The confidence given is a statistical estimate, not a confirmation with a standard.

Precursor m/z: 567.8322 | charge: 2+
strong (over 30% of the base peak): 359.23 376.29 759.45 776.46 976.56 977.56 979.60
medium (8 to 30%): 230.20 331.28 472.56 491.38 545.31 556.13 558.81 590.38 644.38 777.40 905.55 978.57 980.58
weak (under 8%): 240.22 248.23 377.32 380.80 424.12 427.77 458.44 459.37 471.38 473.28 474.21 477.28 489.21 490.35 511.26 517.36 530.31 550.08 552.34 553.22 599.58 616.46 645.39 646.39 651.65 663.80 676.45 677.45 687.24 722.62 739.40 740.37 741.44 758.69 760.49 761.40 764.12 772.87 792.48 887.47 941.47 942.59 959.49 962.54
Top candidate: [+42.0106]-SQLSSTLK[+229.1629]
Assignment confidence: fair
Precursor neutral mass: 1133.650 Da
Assignments: y1 at 376.29, y3 at 590.38, y4 at 677.45, b5 at 545.31, b7 at 759.45, y1-NH3 at 359.23, y2-H2O at 471.38, a2 at 230.20, prec-H2O^2 at 558.81, y1 iso1 at 377.32, b7 iso1 at 760.49

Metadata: Source species: Homo sapiens. Sample conditions: run type: fraction series; strain: Jurkat; material: cells; health: T-cell acute lymphoblastic leukemia cell line; time: 4 hours; tmt channels: vehicle (DMSO) x3, ALV1 1 µM, ALV2 1 µM; fraction: 9. For digestion, trypsin was used. Fragment spectra were generated by CID and measured on Orbitrap Fusion Lumos. Fragments were measured at unit resolution, so match them within 0.5 m/z.